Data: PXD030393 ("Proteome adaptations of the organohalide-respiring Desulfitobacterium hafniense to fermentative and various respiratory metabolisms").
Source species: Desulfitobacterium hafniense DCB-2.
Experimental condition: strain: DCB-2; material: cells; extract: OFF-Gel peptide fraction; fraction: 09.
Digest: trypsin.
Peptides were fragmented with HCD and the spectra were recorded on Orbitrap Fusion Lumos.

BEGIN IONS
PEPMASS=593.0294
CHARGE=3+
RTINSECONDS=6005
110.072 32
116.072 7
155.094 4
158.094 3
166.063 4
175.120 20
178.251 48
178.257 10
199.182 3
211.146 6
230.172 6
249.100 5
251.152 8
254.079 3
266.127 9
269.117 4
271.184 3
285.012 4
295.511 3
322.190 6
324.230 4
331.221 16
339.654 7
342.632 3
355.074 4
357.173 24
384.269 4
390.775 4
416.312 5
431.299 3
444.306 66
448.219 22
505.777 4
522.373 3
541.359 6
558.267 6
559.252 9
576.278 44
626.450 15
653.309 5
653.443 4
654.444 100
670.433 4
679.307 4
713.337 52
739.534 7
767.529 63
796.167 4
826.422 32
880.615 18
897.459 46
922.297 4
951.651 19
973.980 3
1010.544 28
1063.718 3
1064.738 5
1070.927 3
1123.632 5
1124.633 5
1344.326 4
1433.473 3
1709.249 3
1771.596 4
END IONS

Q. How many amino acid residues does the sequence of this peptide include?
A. 14 residues long.

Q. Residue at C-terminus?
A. Arginine (R)

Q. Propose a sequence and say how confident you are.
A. (tmt)-TLPLILALHQSGER
Posterior probability: 99%

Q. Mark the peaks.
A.
175.12 y1
448.22 y4
576.28 y5
713.34 y6
357.17 y6^2+
826.42 y7
897.46 y8
1010.54 y9
505.78 y9^2+
1123.63 y10
331.22 b1
444.31 b2
541.36 b3
654.44 b4
767.53 b5
880.62 b6
951.65 b7
1064.74 b8
158.09 y1-NH3
558.27 y5-H2O
559.25 y5-NH3
416.31 a2
626.45 a4
739.53 a5
211.15 internal-LP
251.15 internal-LH
266.13 internal-HQ
322.19 internal-ALH
324.23 internal-LPL
110.07 immonium H
230.17 whole tag
1124.63 y10 iso1

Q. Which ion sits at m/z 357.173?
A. What appears at m/z 357.173 is y6^2+, namely the last 6 residues (HQSGER), charge 2+.